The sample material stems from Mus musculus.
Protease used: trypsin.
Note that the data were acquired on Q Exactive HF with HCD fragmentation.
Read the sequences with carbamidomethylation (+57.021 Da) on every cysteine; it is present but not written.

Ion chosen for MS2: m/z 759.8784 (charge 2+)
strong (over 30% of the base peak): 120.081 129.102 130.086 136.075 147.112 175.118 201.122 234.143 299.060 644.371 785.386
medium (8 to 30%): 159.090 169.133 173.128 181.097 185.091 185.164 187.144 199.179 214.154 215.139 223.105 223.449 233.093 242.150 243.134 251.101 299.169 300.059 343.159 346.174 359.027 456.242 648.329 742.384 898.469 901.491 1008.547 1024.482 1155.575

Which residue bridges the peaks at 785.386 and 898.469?
Measured gap 113.083 versus residue mass 113.084: a match to leucine or isoleucine (L/I).

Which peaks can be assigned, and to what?
y(1)-H2O+ 129.102 | y(1)-NH3+ 130.086 | Y immonium 136.075 | y(1)+ 147.112 | W immonium 159.090 | a(2)+ 223.105 | b(2)-H2O+ 233.093 | y(2)+ 234.143 | b(2)+ 251.101 | b(3)-H2O+ 346.174 | y(5)+ 648.329 | y(6)+ 785.386 | y(7)+ 898.469 | y(9)+ 1155.575

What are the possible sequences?
YSLEQIHWEVSK, 0.99

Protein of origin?
F-box/LRR-repeat protein 3 (Fbxl3, Q8C4V4), residues 403 to 414.

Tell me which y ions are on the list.
y1, y2, y5, y6, y7 and y9.

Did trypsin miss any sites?
None present.

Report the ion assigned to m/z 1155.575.
m/z: 1155.575 | Ion: y(9)+ | Description: the last 9 residues (EQIHWEVSK), charge 1+